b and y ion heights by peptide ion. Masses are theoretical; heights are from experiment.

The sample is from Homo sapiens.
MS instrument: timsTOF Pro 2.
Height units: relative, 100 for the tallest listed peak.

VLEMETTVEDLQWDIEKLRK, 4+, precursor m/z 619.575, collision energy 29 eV
342.202 33 b3+
393.763 57 y6++
416.298 25 y3+
451.277 54 y7++
473.243 46 b4+
544.317 36 y8++
544.393 35 y4+
608.346 64 y9++
664.888 35 y10++
673.436 48 y5+
703.333 27 b6+
722.401 24 y11++
786.520 41 y6+
786.923 76 y12++
836.457 100 y13++
886.981 64 y14++
901.547 35 y7+
903.449 30 b8+
937.505 17 y15++
1067.546 28 y17++
1087.626 34 y8+

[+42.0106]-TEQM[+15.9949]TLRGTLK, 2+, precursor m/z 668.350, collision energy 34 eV
418.266 45 y4+
548.202 20 b4+
574.367 61 y5+
687.451 37 y6+
788.499 28 y7+
935.534 36 y8+
975.456 31 b8+
1063.593 100 y9+
1076.504 43 b9+
1189.588 43 b10+
1192.635 48 y10+

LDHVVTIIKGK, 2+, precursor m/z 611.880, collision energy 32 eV
332.229 61 y3+
366.177 100 b3+
445.313 34 y4+
465.246 28 b4+
558.397 46 y5+
564.314 35 b5+
659.445 57 y6+
665.362 31 b6+
758.513 92 y7+
778.446 33 b7+
857.582 67 y8+
891.530 32 b8+
994.641 37 y9+
1019.625 30 b9+
1076.646 14 b10+

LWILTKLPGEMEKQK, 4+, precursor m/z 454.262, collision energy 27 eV
300.171 46 b2+
403.266 23 y3+
413.255 57 b3+
473.737 100 y8++
532.309 50 y4+
644.850 50 y11++
663.349 32 y5+
701.392 49 y12++
755.481 31 b6+
792.392 51 y6+
849.413 59 y7+
868.565 40 b7+
946.466 56 y8+
1059.550 27 y9+
1187.645 15 y10+
1288.693 21 y11+

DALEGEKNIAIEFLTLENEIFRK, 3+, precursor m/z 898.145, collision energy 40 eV
300.155 71 b3+
429.198 53 b4+
563.366 78 y4+
642.328 76 b12++
705.393 82 y11++
857.400 47 b8+
935.495 62 y7+
970.484 34 b9+
1039.586 100 y17++
1041.521 67 b10+
1048.579 19 y8+
1104.107 84 y18++
1132.618 54 y19++
1149.626 42 y9+
1262.710 68 y10+
1273.661 80 b22++

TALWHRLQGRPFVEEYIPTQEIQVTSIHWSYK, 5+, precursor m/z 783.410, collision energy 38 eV
397.208 24 y3+
417.219 26 y6++
511.259 55 y8++
560.793 37 y9++
583.287 76 y4+
610.344 36 b10++
658.870 40 b11++
681.364 100 y11++
720.346 24 y5+
732.405 18 b12++
765.415 39 b6+
781.939 54 b13++
809.915 30 y13++
846.460 12 b14++
860.439 24 y14++
878.500 25 b7+
908.965 63 y15++
910.981 60 b15++
920.462 31 y7+
992.513 34 b16++
1021.510 42 y8+
1049.055 59 b17++
1063.580 30 b9+
1120.579 33 y9+
1148.105 14 b19++
1248.637 36 y10+
1276.656 39 b21++
1333.198 46 b22++
1490.764 23 y12+

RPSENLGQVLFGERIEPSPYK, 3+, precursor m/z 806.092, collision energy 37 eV
310.176 46 y2+
407.229 42 y3+
470.236 34 b4+
584.279 28 b5+
591.314 52 y5+
697.363 33 b6+
714.367 38 b13++
720.356 35 y6+
792.418 47 b14++
913.481 68 b16++
981.511 42 b9+
1005.524 100 b18++
1054.050 51 b19++
1094.595 43 b10+
1130.584 28 y20++

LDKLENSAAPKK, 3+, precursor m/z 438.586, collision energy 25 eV
372.261 63 y3+
443.298 91 y4+
479.272 92 y9++
514.335 100 y5+
543.319 62 y10++
600.833 85 y11++
601.367 62 y6+
713.383 64 b6+
715.410 87 y7+
800.415 41 b7+
844.452 65 y8+
942.489 21 b9+
957.536 45 y9+

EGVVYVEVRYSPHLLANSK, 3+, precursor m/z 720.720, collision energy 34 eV
286.140 15 b3+
348.188 6 y3+
385.208 20 b4+
419.225 15 y4+
440.256 12 y8++
532.309 4 y5+
548.271 12 b5+
565.304 8 y10++
597.811 6 b10++
641.327 7 b11++
643.354 16 y11++
645.393 9 y6+
647.340 10 b6+
692.888 24 y12++
757.410 22 y13++
758.383 8 b13++
782.452 4 y7+
806.944 31 y14++
814.925 6 b14++
871.467 7 b15++
879.505 18 y8+
888.476 100 y15++
906.986 7 b16++
938.010 68 y16++
964.007 5 b17++
966.537 5 y9+
987.544 8 y17++
1007.523 13 b18++
1016.055 7 y18++
1031.552 1 b9+
1129.600 5 y10+
1194.615 2 b10+
1281.647 7 b11+
1612.881 5 y14+

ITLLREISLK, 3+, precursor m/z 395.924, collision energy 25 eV
215.139 81 b2+
486.316 100 y8++
536.840 77 y9++
726.451 82 b6+
745.457 31 y6+
858.541 31 y7+
926.567 60 b8+
971.625 41 y8+

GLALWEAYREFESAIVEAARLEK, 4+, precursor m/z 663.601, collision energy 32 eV
242.150 38 b3+
355.234 55 b4+
458.267 79 y8++
593.843 100 y11++
616.378 75 y5+
687.415 75 y6+
796.420 64 y14++
816.457 56 y7+
915.526 37 y8+
956.002 70 y16++
1028.610 85 y9+

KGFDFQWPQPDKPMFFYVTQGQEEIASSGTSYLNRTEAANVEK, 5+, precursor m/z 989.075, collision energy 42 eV
448.219 54 b4+
826.916 79 y15++
861.431 27 y8+
870.432 63 y16++
913.948 100 y17++
949.466 91 y18++
1006.008 36 y19++
1130.040 19 b18++
1135.051 84 y21++
1180.564 77 b19++
1227.591 77 y23++

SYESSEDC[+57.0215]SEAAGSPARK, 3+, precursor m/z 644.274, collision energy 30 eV
251.103 68 b2+
380.145 47 b3+
487.257 88 y10++
558.336 67 y5+
615.357 37 y6+
624.786 75 y12++
686.394 45 y7+
689.307 24 y13++
732.823 100 y14++
776.339 57 y15++
840.860 62 y16++

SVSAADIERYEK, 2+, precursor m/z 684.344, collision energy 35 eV
274.140 97 b3+
345.177 56 b4+
595.320 100 y4+
644.325 76 b7+
724.362 70 y5+
837.446 97 y6+
929.469 10 b9+
952.473 87 y7+
1023.511 35 y8+
1094.548 77 y9+
1181.580 41 y10+
1221.575 46 b11+